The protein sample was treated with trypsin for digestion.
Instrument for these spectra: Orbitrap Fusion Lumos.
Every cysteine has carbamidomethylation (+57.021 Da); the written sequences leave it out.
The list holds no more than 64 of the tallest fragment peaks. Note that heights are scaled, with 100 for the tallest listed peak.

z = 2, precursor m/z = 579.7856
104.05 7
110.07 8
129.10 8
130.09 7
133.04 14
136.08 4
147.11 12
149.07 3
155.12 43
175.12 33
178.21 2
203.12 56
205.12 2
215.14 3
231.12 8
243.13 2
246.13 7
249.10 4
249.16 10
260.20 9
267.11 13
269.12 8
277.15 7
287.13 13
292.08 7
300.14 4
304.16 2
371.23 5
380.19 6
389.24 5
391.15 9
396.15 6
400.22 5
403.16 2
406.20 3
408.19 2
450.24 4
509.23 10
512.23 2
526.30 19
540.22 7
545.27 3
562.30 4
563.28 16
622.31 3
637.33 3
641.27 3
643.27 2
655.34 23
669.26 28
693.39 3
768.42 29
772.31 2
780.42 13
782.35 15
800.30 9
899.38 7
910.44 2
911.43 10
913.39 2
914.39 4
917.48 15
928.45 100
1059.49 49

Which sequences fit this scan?
VMCIEHEIK
Estimated confidence: confident

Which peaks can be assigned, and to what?
147.11 y1 +K, 260.20 y2 +I, 389.24 y3 +E, 526.30 y4 +H, 655.34 y5 +E, 768.42 y6 +I, 928.45 y7 +C, 1059.49 y8 +M, 231.12 b2 +VM, 391.15 b3 +C, 899.38 b7, 129.10 y1-H2O, 130.09 y1-NH3, 371.23 y3-H2O, 637.33 y5-H2O, 910.44 y7-H2O, 911.43 y7-NH3, 203.12 a2, 215.14 internal-IE-CO, 243.13 internal-IE, 249.10 internal-EH-H2O, 267.11 internal-EH, 292.08 internal-MC, 380.19 internal-IEH, 396.15 internal-EHE, 403.16 internal-CIE, 509.23 internal-IEHE, 104.05 Imm-M, 110.07 Imm-H, 133.04 Imm-C(cam)

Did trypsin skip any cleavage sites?
No site was missed.

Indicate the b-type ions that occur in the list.
b2, b3 and b7.